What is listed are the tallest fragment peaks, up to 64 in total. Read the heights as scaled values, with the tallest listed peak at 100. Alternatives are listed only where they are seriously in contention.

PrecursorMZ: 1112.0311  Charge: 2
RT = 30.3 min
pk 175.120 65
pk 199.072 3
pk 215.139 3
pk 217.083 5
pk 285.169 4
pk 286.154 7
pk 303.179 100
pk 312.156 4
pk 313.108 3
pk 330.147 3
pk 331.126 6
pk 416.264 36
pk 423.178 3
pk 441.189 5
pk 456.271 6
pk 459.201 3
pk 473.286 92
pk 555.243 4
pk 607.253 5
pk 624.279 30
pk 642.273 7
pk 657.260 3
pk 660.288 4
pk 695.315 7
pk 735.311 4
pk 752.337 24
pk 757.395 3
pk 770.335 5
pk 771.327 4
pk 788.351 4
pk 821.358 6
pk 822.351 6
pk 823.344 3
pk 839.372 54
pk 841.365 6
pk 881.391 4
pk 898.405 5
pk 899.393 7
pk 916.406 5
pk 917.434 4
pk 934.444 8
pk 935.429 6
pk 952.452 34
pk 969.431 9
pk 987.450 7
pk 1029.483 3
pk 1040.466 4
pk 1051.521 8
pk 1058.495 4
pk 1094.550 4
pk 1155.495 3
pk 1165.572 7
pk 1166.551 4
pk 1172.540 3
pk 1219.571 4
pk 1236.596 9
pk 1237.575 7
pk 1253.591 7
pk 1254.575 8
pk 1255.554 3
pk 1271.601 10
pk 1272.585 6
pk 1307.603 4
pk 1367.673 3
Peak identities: 303.179 y(2) | 473.286 y(4) | 175.120 y(1) | 839.372 y(8) | 416.264 y(3) | 952.452 y(9) | 624.279 y(5) | 752.337 y(7) | 1271.601 b(12) | 1236.596 y(12) | 969.431 b(9)-H2O | 1254.575 b(12)-NH3 | 934.444 y(9)-H2O | 1051.521 y(10) | 1165.572 y(11) | 642.273 b(6)-H2O | 1253.591 b(12)-H2O | 695.315 y(6) | 899.393 b(8)-NH3 | 286.154 y(2)-NH3 | 987.450 b(9) | 935.429 y(9)-NH3 | 822.351 y(8)-NH3 | 331.126 internal-SEN | 821.358 y(8)-H2O | 916.406 b(8) | 898.405 b(8)-H2O | 770.335 b(7)-H2O | 217.083 internal-SE | 607.253 y(5)-NH3 | 1040.466 b(10)-H2O | 1058.495 b(10) | 735.311 y(7)-NH3 | 312.156 b(3)-H2O | 788.351 b(7) | 1219.571 y(12)-NH3 | 771.327 b(7)-NH3 | 660.288 b(6) | 555.243 b(5)-H2O | 285.169 y(2)-H2O | 199.072 internal-SE-H2O | 1155.495 b(11)-NH3 | 1367.673 b(13)-NH3 | 1172.540 b(11) | 215.139 a(2) | 459.201 b(4)
Candidates:
- ELSENSQQAANVLSGAC[Trioxidation]GLQR [high, 90%]
Calculated mass: 2222.0233 Da
Mass error: +10.9 ppm
Intensity explained: 89%
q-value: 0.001
Source protein: Acyl-coenzyme A synthetase ACSM2A, mitochondrial (ACSM2A, Q08AH3)
Species: Homo sapiens

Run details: The origin of the sample is Homo sapiens. Recorded for this sample: material: kidney biopsy, formalin-fixed paraffin-embedded; clinical group: focal segmental glomerulosclerosis (children). Proteolysis: trypsin. The measurements used Q Exactive HF as the mass spectrometer and HCD for fragmentation.